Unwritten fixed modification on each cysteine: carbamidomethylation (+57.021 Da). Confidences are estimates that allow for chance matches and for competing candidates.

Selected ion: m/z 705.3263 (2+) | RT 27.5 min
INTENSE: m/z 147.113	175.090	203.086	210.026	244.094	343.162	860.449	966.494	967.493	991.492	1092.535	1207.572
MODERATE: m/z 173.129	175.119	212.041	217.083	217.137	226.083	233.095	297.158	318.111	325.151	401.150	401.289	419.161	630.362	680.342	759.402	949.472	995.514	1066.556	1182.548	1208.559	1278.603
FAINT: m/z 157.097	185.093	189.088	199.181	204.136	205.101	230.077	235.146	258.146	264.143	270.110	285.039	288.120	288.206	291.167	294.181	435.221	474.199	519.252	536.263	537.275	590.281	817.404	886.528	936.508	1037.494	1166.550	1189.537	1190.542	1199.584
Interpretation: MADTMTENDLLR, very strong
Modified residues: none | Calculated monoisotopic mass: 1408.6327 Da | Matched intensity: 57% | Bonds covered: 10 of 11 | Order not fixed by the main ion series: N8-D9
Ion assignments:
y1: 175.12
y2: 288.21
y3: 401.29
y5: 630.36
y6: 759.40
y7: 860.45
y8: 991.49
y9: 1092.54
y10: 1207.57
y11: 1278.60
b2: 203.09
b3: 318.11
b4: 419.16
y10-NH3: 1190.54
b4-H2O: 401.15
a2: 175.09
internal DT-CO: 189.09
internal TM-CO: 205.10
internal DT: 217.08
internal EN-H2O: 226.08
internal ND: 230.08
internal TM: 233.10
internal EN: 244.09
internal ADT-H2O: 270.11
internal ADT: 288.12
internal NDL: 343.16

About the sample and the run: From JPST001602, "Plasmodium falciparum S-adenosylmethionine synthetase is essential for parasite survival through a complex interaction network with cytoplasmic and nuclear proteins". Conditions of this sample: organism: Plasmodium falciparum; strain: NF54; extract: streptavidin pull-down of biotinylated proteins; method: nanoLC-MS/MS Orbitrap Exploris 480 DDA positive mode. Proteins were cut into peptides with trypsin. Fragmentation was done with HCD.